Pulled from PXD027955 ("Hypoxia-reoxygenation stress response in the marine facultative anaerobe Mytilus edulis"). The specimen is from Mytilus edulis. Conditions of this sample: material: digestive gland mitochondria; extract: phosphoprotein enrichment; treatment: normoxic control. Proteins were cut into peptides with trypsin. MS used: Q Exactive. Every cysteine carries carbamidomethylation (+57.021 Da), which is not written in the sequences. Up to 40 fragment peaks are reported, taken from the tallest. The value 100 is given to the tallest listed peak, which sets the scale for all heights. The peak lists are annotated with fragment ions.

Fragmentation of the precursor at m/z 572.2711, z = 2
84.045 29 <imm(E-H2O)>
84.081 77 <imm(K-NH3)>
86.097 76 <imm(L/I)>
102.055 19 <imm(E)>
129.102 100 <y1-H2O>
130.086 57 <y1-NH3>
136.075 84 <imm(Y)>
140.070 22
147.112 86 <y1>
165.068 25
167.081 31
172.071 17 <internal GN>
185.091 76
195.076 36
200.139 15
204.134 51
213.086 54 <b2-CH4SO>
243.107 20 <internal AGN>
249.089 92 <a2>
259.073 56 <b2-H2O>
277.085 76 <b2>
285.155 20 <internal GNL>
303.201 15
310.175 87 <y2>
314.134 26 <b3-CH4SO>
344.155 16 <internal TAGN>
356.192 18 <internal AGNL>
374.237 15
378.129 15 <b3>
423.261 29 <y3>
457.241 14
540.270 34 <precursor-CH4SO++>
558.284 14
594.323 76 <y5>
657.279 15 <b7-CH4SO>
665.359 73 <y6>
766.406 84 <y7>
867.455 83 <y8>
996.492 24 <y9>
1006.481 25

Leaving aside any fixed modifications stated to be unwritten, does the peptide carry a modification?
Yes, it carries oxidation on M1.

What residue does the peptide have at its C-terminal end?
It is lysine (K).

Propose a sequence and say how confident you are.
{"M(ox)ETTAGNLYK": 0.99}

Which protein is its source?
Pyruvate dehydrogenase E1 component subunit alpha (MEDL_43508, A0A8S3THU1), residues 69 to 78.